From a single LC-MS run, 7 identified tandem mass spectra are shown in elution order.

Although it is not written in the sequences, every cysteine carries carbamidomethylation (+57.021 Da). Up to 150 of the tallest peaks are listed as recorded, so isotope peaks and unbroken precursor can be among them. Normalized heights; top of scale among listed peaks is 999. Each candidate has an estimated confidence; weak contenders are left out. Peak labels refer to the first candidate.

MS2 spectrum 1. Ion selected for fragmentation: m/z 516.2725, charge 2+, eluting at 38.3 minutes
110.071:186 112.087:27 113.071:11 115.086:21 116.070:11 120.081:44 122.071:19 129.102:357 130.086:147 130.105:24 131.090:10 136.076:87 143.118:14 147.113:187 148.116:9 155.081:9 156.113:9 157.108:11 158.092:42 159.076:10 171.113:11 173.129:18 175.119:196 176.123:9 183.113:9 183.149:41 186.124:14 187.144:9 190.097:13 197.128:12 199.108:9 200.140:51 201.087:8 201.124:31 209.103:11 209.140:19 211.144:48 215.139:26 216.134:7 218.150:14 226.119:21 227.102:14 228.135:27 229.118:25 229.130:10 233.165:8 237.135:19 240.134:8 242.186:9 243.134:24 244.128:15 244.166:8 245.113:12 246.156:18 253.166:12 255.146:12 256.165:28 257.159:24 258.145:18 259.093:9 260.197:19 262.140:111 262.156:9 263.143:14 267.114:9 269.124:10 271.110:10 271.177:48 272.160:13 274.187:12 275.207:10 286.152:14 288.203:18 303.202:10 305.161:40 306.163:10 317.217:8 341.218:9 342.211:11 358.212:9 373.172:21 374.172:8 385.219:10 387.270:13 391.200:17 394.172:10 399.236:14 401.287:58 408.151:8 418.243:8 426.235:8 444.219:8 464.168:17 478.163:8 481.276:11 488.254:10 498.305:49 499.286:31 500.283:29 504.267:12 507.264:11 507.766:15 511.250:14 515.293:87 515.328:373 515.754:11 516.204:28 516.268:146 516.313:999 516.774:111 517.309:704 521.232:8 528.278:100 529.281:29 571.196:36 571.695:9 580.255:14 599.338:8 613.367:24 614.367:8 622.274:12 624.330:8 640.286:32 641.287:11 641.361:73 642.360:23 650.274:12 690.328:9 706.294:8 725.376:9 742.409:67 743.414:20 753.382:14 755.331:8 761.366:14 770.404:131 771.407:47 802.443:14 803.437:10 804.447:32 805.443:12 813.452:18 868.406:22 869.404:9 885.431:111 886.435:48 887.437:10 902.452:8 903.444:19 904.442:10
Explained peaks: 147.113 -> y1, 262.140 -> y2, 504.267 -> y4, 286.152 -> b2, 399.236 -> b3, 528.278 -> b4, 641.361 -> b5, 770.404 -> b6, 885.431 -> b7, 129.102 -> y1-H2O, 130.086 -> y1-NH3, 244.128 -> y2-H2O, 245.113 -> y2-NH3, 373.172 -> y3-H2O, 269.124 -> b2-NH3, 511.250 -> b4-NH3, 624.330 -> b5-NH3, 753.382 -> b6-NH3, 868.406 -> b7-NH3, 500.283 -> a4, 613.367 -> a5, 742.409 -> a6, 507.264 -> precursor-H2O++, 516.268 -> precursor++, 112.087 -> R-NH3 immonium, 130.105 -> y1-H2O iso1, 131.090 -> y1-NH3 iso1, 148.116 -> y1 iso1, 263.143 -> y2 iso1, 374.172 -> y3-H2O iso1, 516.774 -> precursor++ iso1, 529.281 -> b4 iso1, 614.367 -> a5 iso1, 642.360 -> b5 iso1, 743.414 -> a6 iso1, 771.407 -> b6 iso1, 869.404 -> b7-NH3 iso1, 886.435 -> b7 iso1, 887.437 -> b7 iso2
Match: REIELEDK
P(correct): 99%
Calculated monoisotopic mass: 1030.5295 Da

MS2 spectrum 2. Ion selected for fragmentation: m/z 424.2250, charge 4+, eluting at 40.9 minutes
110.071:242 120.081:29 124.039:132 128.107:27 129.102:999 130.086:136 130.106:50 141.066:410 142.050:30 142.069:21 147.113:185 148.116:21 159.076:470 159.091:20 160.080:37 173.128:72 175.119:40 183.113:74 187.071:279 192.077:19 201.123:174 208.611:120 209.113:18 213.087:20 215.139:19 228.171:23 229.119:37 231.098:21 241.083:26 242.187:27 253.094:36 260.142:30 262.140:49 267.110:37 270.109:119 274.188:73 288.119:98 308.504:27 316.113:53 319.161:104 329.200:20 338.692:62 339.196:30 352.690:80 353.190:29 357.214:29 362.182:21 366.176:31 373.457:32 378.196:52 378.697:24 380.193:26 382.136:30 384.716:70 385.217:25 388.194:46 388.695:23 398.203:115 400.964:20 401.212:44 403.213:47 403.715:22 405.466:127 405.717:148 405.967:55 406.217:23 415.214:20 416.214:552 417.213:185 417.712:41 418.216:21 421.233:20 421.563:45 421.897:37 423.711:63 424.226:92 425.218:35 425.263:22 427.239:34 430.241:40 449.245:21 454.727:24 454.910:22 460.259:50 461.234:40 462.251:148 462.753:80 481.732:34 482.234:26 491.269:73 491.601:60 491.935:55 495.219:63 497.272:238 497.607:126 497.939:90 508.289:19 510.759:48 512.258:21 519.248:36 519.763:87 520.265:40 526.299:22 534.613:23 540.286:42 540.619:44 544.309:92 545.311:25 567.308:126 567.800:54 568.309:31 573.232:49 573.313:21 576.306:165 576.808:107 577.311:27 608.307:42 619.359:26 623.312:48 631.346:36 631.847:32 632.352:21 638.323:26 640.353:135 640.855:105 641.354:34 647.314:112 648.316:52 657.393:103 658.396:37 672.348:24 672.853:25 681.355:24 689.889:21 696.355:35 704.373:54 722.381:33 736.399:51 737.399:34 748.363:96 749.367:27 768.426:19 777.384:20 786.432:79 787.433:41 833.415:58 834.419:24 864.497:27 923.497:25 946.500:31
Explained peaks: 147.113 -> y1, 262.140 -> y2, 319.161 -> y3, 416.214 -> y4, 208.611 -> y4++, 544.309 -> y5, 657.393 -> y6, 329.200 -> y6++, 786.432 -> y7, 923.497 -> y8, 462.251 -> y8++, 308.504 -> y8+++, 519.763 -> y9++, 576.306 -> y10++, 640.353 -> y11++, 427.239 -> y11+++, 689.889 -> y12++, 460.259 -> y12+++, 187.071 -> b2, 316.113 -> b3, 454.727 -> b8++, 519.248 -> b9++, 129.102 -> y1-H2O, 130.086 -> y1-NH3, 398.203 -> y4-H2O, 526.299 -> y5-H2O, 768.426 -> y7-H2O, 384.716 -> y7-H2O++, 510.759 -> y9-H2O++, 631.346 -> y11-H2O++, 159.076 -> a2, 288.119 -> a3, 424.226 -> precursor++++, 201.123 -> internal-EV-CO, 228.171 -> internal-VK, 229.119 -> internal-EV, 242.187 -> internal-KL, 253.094 -> internal-DH, 267.110 -> internal-HE, 270.109 -> internal-PGD, 357.214 -> internal-EVK, 362.182 -> internal-HEL-H2O, 366.176 -> internal-LDH, 380.193 -> internal-HEL, 382.136 -> internal-DHE, 495.219 -> internal-LDHE, 508.289 -> internal-HELK, 110.071 -> H immonium, 130.106 -> y1-H2O iso1, 148.116 -> y1 iso1, 160.080 -> a2 iso1, 209.113 -> y4++ iso1, 385.217 -> y7-H2O++ iso1, 417.213 -> y4 iso1, 418.216 -> y4 iso2, 462.753 -> y8++ iso1, 520.265 -> y9++ iso1, 545.311 -> y5 iso1, 576.808 -> y10++ iso1, 577.311 -> y10++ iso2, 631.847 -> y11-H2O++ iso1, 632.352 -> y11-H2O++ iso2, 640.855 -> y11++ iso1, 641.354 -> y11++ iso2, 658.396 -> y6 iso1, 787.433 -> y7 iso1
Match: GEEVKLDHELKPGDK
P(correct): 99%
Calculated monoisotopic mass: 1692.8683 Da

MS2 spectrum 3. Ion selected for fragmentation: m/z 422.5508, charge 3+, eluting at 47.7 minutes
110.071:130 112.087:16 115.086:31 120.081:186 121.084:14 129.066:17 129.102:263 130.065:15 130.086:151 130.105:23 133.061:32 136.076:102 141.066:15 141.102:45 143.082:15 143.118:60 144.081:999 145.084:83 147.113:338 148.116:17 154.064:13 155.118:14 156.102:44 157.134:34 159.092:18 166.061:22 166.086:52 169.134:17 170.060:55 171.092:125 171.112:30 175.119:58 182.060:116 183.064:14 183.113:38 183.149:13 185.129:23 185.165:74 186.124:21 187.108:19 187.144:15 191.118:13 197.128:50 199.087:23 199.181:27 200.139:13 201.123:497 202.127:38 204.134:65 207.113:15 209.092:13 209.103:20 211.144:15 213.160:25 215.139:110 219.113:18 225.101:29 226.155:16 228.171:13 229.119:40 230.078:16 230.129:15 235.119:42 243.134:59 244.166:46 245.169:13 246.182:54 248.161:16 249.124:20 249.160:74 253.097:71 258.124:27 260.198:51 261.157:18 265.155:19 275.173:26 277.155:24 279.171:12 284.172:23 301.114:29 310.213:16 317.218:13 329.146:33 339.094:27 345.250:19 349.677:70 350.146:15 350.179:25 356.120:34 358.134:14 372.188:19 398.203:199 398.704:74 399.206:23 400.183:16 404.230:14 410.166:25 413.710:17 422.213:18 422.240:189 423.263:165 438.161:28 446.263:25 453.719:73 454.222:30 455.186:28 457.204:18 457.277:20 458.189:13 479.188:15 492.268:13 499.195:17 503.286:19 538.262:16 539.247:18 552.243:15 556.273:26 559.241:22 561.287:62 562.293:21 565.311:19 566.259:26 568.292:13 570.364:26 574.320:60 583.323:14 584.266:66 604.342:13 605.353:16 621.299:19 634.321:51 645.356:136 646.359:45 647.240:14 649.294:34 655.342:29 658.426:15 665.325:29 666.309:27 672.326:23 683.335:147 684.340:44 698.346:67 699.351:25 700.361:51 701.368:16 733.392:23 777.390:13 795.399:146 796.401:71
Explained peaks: 147.113 -> y1, 260.198 -> y2, 317.218 -> y3, 446.263 -> y4, 561.287 -> y5, 698.346 -> y6, 349.677 -> y6++, 795.399 -> y7, 398.203 -> y7++, 229.119 -> b2, 568.292 -> b5, 129.102 -> y1-H2O, 130.086 -> y1-NH3, 777.390 -> y7-H2O, 453.719 -> y8-H2O++, 201.123 -> a2, 350.146 -> internal-PHD, 479.188 -> internal-EPHD, 649.294 -> internal-PHDEGL, 110.071 -> H immonium, 130.105 -> y1-H2O iso1, 148.116 -> y1 iso1, 202.127 -> a2 iso1, 350.179 -> y6++ iso1, 398.704 -> y7++ iso1, 399.206 -> y7++ iso2, 454.222 -> y8-H2O++ iso1, 562.293 -> y5 iso1, 699.351 -> y6 iso1, 796.401 -> y7 iso1
Match: DIIEPHDEGLK
P(correct): 99%
Calculated monoisotopic mass: 1264.6299 Da

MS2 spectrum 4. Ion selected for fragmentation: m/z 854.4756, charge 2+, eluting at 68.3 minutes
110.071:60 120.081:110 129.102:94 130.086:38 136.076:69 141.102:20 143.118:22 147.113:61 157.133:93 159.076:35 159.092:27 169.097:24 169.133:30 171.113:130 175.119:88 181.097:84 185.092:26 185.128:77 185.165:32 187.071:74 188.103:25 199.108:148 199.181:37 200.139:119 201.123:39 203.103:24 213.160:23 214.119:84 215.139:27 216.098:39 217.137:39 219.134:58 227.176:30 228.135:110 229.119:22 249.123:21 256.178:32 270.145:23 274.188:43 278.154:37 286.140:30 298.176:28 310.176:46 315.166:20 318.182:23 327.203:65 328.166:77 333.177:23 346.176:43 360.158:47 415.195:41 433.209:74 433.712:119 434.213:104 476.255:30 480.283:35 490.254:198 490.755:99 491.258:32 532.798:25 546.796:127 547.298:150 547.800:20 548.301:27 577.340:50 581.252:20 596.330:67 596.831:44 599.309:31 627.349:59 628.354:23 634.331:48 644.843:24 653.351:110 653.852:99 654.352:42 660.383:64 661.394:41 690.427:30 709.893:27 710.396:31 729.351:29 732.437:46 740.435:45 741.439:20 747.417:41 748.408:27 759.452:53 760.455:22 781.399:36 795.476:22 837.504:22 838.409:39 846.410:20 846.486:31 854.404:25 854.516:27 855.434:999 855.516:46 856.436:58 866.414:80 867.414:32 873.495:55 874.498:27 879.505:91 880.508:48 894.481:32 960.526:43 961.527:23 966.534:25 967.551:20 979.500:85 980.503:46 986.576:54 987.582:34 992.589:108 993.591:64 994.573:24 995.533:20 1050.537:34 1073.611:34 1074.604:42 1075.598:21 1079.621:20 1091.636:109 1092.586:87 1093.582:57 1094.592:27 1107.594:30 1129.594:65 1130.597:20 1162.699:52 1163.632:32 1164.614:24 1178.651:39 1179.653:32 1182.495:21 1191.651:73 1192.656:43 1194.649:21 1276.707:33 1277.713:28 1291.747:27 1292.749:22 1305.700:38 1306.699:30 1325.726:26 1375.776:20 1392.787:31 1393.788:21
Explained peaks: 219.134 -> y2, 333.177 -> y3, 795.476 -> y7, 994.573 -> y9, 1178.651 -> y11, 1325.726 -> y12, 185.128 -> b2, 1050.537 -> b10, 1163.632 -> b11, 1276.707 -> b12, 1375.776 -> b13, 201.123 -> y2-H2O, 315.166 -> y3-H2O, 1073.611 -> y10-H2O, 1074.604 -> y10-NH3, 157.133 -> a2, 110.071 -> H immonium, 120.081 -> F immonium, 1075.598 -> y10-NH3 iso1, 1179.653 -> y11 iso1, 1277.713 -> b12 iso1
Match: IAPTFSPAQHIIVNLS
P(correct): 98%
Calculated monoisotopic mass: 1706.9356 Da

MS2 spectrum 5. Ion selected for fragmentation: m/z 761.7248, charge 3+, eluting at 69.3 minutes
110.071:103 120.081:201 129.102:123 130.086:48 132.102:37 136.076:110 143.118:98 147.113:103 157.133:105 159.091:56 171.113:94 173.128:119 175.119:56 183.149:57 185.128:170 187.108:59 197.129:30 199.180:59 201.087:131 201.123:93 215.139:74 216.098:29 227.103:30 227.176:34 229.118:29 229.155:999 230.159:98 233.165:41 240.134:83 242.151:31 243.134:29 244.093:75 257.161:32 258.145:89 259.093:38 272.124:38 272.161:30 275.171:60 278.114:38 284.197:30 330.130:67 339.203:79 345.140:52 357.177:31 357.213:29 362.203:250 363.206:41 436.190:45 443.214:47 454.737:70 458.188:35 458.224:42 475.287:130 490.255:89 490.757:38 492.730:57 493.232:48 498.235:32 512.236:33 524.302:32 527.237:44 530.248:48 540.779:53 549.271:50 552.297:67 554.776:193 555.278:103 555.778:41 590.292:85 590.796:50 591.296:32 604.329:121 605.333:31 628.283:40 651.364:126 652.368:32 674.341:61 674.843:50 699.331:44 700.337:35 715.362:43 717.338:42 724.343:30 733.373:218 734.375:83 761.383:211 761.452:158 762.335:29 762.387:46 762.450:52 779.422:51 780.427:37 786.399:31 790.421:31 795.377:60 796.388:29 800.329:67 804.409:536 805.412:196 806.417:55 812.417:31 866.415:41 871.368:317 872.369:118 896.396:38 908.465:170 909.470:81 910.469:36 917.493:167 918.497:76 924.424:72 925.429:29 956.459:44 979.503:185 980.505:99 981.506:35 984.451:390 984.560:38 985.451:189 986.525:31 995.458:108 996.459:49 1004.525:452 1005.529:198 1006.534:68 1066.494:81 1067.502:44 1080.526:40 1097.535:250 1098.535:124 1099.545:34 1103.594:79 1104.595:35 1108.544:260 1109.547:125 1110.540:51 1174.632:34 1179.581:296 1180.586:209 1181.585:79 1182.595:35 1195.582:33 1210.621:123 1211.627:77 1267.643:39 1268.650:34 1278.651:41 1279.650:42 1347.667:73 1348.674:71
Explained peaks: 147.113 -> y1, 275.171 -> y2, 362.203 -> y3, 475.287 -> y4, 604.329 -> y5, 733.373 -> y6, 804.409 -> y7, 917.493 -> y8, 1004.525 -> y9, 1103.594 -> y10, 1174.632 -> y11, 185.128 -> b2, 284.197 -> b3, 552.297 -> b5, 651.364 -> b6, 779.422 -> b8, 908.465 -> b9, 454.737 -> b9++, 979.503 -> b10, 490.255 -> b10++, 1108.544 -> b11, 554.776 -> b11++, 1179.581 -> b12, 590.292 -> b12++, 1278.651 -> b13, 129.102 -> y1-H2O, 130.086 -> y1-NH3, 257.161 -> y2-H2O, 258.145 -> y2-NH3, 715.362 -> y6-H2O, 786.399 -> y7-H2O, 1347.667 -> b14-H2O, 674.341 -> b14-H2O++, 157.133 -> a2, 524.302 -> a5, 143.118 -> internal-AV-CO, 171.113 -> internal-AV, 173.128 -> internal-SI-CO, 187.108 -> internal-VS, 201.087 -> internal-AE, 201.123 -> internal-SI, 215.139 -> internal-EL-CO, 216.098 -> internal-SQ, 243.134 -> internal-EL, 259.093 -> internal-EE, 272.124 -> internal-AEA, 272.161 -> internal-SIA, 330.130 -> internal-EAE, 357.177 -> internal-VGAE, 443.214 -> internal-IAEE, 458.224 -> internal-ELSQ, 110.071 -> H immonium, 363.206 -> y3 iso1, 490.757 -> b10++ iso1, 555.278 -> b11++ iso1, 555.778 -> b11++ iso2, 590.796 -> b12++ iso1, 591.296 -> b12++ iso2, 605.333 -> y5 iso1, 652.368 -> b6 iso1, 674.843 -> b14-H2O++ iso1, 734.375 -> y6 iso1, 780.427 -> b8 iso1, 805.412 -> y7 iso1, 806.417 -> y7 iso2, 909.470 -> b9 iso1, 910.469 -> b9 iso2, 918.497 -> y8 iso1, 980.505 -> b10 iso1, 981.506 -> b10 iso2, 1005.529 -> y9 iso1, 1006.534 -> y9 iso2, 1104.595 -> y10 iso1, 1109.547 -> b11 iso1, 1110.540 -> b11 iso2, 1180.586 -> b12 iso1, 1181.585 -> b12 iso2, 1182.595 -> b12 iso3, 1279.650 -> b13 iso1, 1348.674 -> b14-H2O iso1
Match: IAVMHVGAEAEAVSIAEELSQK with an M+1 precursor
P(correct): 90%
Calculated monoisotopic mass: 2281.1624 Da

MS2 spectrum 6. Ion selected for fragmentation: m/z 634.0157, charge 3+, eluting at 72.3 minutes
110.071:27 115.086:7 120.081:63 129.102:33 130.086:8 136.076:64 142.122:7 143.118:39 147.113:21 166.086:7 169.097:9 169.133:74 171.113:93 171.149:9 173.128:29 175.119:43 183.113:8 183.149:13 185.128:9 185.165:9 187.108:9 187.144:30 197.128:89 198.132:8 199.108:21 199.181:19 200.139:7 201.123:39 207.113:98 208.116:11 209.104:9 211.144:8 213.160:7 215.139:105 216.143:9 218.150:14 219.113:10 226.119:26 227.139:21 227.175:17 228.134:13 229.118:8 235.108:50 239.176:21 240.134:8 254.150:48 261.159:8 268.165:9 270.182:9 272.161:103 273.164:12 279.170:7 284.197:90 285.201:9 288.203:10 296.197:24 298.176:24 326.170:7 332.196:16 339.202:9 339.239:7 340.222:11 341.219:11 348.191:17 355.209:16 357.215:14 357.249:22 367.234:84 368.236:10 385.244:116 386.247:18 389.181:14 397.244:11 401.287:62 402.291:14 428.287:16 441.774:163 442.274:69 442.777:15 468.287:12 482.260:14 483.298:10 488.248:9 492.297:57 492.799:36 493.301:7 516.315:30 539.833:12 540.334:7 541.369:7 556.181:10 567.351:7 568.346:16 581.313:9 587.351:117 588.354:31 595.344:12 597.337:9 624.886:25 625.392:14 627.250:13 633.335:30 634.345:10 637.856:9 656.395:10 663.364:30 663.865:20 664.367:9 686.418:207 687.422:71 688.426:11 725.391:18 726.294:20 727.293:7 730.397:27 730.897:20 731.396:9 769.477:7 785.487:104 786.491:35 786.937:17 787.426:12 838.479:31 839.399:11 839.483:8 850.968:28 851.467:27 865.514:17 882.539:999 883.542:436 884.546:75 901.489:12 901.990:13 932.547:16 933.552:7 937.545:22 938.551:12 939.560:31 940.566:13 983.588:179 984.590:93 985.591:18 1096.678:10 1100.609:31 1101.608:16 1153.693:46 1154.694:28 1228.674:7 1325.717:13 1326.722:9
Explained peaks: 147.113 -> y1, 218.150 -> y2, 355.209 -> y3, 468.287 -> y4, 597.337 -> y5, 725.391 -> y6, 838.479 -> y7, 937.545 -> y8, 1100.609 -> y9, 1228.674 -> y10, 1325.717 -> y11, 663.364 -> y11++, 235.108 -> b2, 348.191 -> b3, 129.102 -> y1-H2O, 130.086 -> y1-NH3, 200.139 -> y2-H2O, 201.123 -> y2-NH3, 207.113 -> a2, 110.071 -> H immonium, 120.081 -> F immonium, 136.076 -> Y immonium, 208.116 -> a2 iso1, 663.865 -> y11++ iso1, 664.367 -> y11++ iso2, 839.483 -> y7 iso1, 938.551 -> y8 iso1, 1101.608 -> y9 iso1, 1326.722 -> y11 iso1
Match: SFLLNPQYVIQELHAK
P(correct): 90%
Calculated monoisotopic mass: 1899.0254 Da

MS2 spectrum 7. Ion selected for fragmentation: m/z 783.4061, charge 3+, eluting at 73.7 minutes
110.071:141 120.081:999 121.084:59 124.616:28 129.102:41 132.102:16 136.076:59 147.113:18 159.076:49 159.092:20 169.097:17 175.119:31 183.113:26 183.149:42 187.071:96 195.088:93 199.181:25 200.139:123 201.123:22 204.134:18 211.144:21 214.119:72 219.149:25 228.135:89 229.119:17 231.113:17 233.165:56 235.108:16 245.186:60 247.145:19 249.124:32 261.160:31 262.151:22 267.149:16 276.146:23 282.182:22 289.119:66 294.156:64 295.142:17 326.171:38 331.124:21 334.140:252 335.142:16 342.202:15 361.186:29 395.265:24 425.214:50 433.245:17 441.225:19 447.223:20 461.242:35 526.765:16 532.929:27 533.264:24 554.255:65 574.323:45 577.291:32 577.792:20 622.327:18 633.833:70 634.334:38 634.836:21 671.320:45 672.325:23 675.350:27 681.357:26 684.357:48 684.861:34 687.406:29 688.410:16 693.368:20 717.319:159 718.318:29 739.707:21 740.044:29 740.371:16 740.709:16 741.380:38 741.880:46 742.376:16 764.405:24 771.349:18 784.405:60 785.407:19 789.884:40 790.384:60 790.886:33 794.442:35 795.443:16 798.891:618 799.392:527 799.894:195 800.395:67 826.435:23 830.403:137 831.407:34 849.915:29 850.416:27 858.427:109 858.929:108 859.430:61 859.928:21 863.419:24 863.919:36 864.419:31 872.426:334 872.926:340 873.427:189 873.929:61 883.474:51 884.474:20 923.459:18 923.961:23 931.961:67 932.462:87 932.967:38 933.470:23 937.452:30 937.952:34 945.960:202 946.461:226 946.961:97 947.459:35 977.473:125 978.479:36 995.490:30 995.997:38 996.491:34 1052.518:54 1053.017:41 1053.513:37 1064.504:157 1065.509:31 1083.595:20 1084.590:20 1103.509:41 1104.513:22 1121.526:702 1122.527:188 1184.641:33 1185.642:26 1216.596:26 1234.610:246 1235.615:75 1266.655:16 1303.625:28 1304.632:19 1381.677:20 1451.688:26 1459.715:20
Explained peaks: 132.102 -> y1, 245.186 -> y2, 195.088 -> b2, 294.156 -> b3, 441.225 -> b4, 826.435 -> b7, 1052.518 -> b9, 526.765 -> b9++, 577.291 -> b10++, 1266.655 -> b11, 633.833 -> b11++, 684.357 -> b12++, 741.380 -> b13++, 798.891 -> b14++, 872.426 -> b15++, 945.960 -> b16++, 995.490 -> b17++, 342.202 -> y3-NH3, 276.146 -> b3-H2O, 675.350 -> b12-H2O++, 789.884 -> b14-H2O++, 790.384 -> b14-NH3++, 863.419 -> b15-H2O++, 863.919 -> b15-NH3++, 937.452 -> b16-NH3++, 200.139 -> internal-NL-CO, 214.119 -> internal-VN, 219.149 -> internal-VF-CO, 228.135 -> internal-NL, 231.113 -> internal-FT-H2O, 247.145 -> internal-VF, 249.124 -> internal-FT, 267.149 -> internal-FF-CO, 295.142 -> internal-FF, 331.124 -> internal-TND, 361.186 -> internal-FVN, 110.071 -> H immonium, 120.081 -> F immonium, 121.084 -> F immonium iso1, 577.792 -> b10++ iso1, 634.334 -> b11++ iso1, 634.836 -> b11++ iso2, 684.861 -> b12++ iso1, 741.880 -> b13++ iso1, 742.376 -> b13++ iso2, 790.886 -> b14-NH3++ iso1, 799.392 -> b14++ iso1, 799.894 -> b14++ iso2, 800.395 -> b14++ iso3, 864.419 -> b15-NH3++ iso1, 872.926 -> b15++ iso1, 873.427 -> b15++ iso2, 873.929 -> b15++ iso3, 937.952 -> b16-NH3++ iso1, 946.461 -> b16++ iso1, 946.961 -> b16++ iso2, 947.459 -> b16++ iso3, 995.997 -> b17++ iso1, 996.491 -> b17++ iso2, 1053.513 -> b9 iso1
Match: HGVFTQRPETLTNDFFVNLL
P(correct): 99%
Calculated monoisotopic mass: 2347.1961 Da

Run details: Cleavage enzyme: trypsin. Recorded with HCD fragmentation (instrument: Orbitrap Exploris 480).